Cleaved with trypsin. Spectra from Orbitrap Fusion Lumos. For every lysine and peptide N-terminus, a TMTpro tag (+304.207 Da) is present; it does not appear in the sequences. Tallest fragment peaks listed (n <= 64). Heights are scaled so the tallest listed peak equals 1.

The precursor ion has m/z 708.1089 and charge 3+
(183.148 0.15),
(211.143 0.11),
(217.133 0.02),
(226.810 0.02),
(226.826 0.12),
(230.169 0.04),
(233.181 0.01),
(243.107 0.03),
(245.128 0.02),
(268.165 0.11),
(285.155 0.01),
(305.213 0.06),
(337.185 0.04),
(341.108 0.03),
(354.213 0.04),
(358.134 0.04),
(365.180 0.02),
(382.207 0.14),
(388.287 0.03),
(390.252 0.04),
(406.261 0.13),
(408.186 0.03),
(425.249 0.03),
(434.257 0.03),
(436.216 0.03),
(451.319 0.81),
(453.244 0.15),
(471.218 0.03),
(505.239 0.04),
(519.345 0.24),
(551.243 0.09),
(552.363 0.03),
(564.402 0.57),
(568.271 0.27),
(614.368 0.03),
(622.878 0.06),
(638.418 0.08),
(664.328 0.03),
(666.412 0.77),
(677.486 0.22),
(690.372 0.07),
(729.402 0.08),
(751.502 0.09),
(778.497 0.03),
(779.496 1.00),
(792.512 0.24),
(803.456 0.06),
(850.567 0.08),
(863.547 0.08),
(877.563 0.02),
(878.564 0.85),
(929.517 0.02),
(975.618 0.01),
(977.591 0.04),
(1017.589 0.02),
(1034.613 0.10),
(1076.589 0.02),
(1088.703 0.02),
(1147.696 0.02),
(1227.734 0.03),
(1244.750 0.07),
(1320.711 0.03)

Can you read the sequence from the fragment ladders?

The 3+ precursor ion, m/z 708.1089, has neutral mass 2121.305 Da.

y ladder (C-terminus first), start = water + proton (19.018):
y1 451.319: +432.301 = K(+304.21)
y2 564.402: +113.083 = L/I
y3 677.486: +113.084 = L/I
y4 792.512: +115.026 = D
y5 863.547: +71.035 = A
y6 977.591: +114.044 = N
y7 1034.613: +57.022 = G
y8 1147.696: +113.083 = L/I
y9 1244.750: +97.054 = P
Delta mass, final y ion to intact peptide (MH+): 877.56 = a stretch of undetermined residues

b ions, from the N-terminus, starting at a proton (1.007):
b1 406.261: +405.254 = T with the terminal +304.21
b2 519.345: +113.084 = L/I
b3 666.412: +147.067 = F
b4 779.496: +113.084 = L/I
b5 878.564: +99.068 = V
b6 975.618: +97.054 = P
b7 1088.703: +113.085 = L/I

Record: peptide TLFLVPLGNADLLK, matched; mass 2121.306 Da, calculated. The mass differences alone cannot distinguish L from I.

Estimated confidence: 99%
Annotation: 183.148 PL-CO internal; 211.143 PL internal; 243.107 GNA internal; 268.165 PLG internal; 285.155 LGN internal; 305.213 tag ion; 358.134 GNAD internal; 382.207 PLGN internal; 406.261 b1; 451.319 y1; 453.244 PLGNA internal; 519.345 b2; 564.402 y2; 568.271 PLGNAD internal; 614.368 y9-NH3 2+; 622.878 y9 2+; 638.418 a3; 666.412 b3; 677.486 y3; 751.502 a4; 779.496 b4; 792.512 y4; 850.567 a5; 863.547 y5; 878.564 b5; 975.618 b6; 977.591 y6; 1017.589 y7-NH3; 1034.613 y7; 1088.703 b7; 1147.696 y8; 1244.750 y9